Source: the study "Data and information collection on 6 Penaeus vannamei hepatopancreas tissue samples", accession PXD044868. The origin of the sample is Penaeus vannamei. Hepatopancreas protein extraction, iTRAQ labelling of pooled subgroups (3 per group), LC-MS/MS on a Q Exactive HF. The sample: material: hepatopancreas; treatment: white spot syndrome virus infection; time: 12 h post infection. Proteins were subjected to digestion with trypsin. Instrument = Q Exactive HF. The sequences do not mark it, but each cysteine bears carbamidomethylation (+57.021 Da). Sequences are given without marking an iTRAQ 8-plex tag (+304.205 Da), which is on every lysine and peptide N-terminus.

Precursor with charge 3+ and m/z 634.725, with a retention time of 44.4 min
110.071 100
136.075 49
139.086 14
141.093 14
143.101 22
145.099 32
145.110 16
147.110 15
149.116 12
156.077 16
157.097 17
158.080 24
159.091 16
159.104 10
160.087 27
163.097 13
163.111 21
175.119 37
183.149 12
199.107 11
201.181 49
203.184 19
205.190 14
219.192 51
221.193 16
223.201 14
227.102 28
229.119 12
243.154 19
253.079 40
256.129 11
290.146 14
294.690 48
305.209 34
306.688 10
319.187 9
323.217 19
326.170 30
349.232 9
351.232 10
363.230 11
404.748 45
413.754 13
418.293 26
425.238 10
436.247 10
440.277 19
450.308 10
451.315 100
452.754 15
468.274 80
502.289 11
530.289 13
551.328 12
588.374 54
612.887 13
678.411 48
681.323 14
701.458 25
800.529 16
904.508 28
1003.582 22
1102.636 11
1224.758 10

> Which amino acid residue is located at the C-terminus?
Lysine, i.e. K.

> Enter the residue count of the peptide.
Its length is 11 residues.

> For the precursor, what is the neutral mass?
1901.153 Da. Working: subtract the proton mass 1.00728 from the m/z, then multiply by 3.

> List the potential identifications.
YPLPEVVVIHK (high, 99%)

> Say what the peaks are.
110.071 is Imm-H, 451.315 is y1+, 468.274 is b1+, 588.374 is y2+, 136.075 is Imm-Y, 294.690 is y2++, 678.411 is b3+, 326.170 is internal PEV, 227.102 is internal PE, 904.508 is b5+, 701.458 is y3+, 1003.582 is b6+, 440.277 is a1+, 800.529 is y4+, 612.887 is y8++, 229.119 is internal EV, 199.107 is internal PE-CO, 1102.636 is b7+, 425.238 is internal PEVV, 351.232 is y3++, 1224.758 is y8+, 450.308 is y5++

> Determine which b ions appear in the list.
b1, b3, b5, b6 and b7.